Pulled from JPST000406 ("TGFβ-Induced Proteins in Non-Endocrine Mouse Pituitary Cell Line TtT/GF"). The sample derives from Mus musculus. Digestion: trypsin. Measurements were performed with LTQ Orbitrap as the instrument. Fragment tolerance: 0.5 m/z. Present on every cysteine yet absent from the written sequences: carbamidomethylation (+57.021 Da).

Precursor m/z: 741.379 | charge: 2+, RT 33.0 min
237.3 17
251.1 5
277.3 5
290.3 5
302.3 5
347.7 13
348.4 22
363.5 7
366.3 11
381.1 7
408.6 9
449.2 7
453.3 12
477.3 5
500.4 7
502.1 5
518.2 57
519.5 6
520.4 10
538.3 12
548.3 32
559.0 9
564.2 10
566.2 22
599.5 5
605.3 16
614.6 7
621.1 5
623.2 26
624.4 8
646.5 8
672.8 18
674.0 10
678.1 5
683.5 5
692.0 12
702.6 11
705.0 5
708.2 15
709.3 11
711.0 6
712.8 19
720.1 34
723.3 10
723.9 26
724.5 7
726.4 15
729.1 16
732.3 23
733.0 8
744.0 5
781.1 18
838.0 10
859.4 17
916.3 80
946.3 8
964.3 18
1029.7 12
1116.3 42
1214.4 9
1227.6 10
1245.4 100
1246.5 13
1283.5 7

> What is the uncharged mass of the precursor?
Result 1480.743 Da; calc: (m/z − 1.00728) × 2.

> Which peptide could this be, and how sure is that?
HVESIGDPEHISR(+6.02) (confident)

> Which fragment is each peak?
y3 381.1, y4 518.2, y7 859.4, y8 916.3, y10 1116.3, y10^2 559.0, y11 1245.4, y12^2 672.8, b3 366.3, b4 453.3, b5 566.2, b6 623.2, b9 964.3, b11 1214.4, y2-NH3 251.1, y4-H2O 500.4, y11-H2O 1227.6, b5-H2O 548.3, b6-H2O 605.3, b9-H2O 946.3, b12-H2O 1283.5, a5 538.3, precursor-H2O^2 732.3, b6 M+1 624.4, y11 M+1 1246.5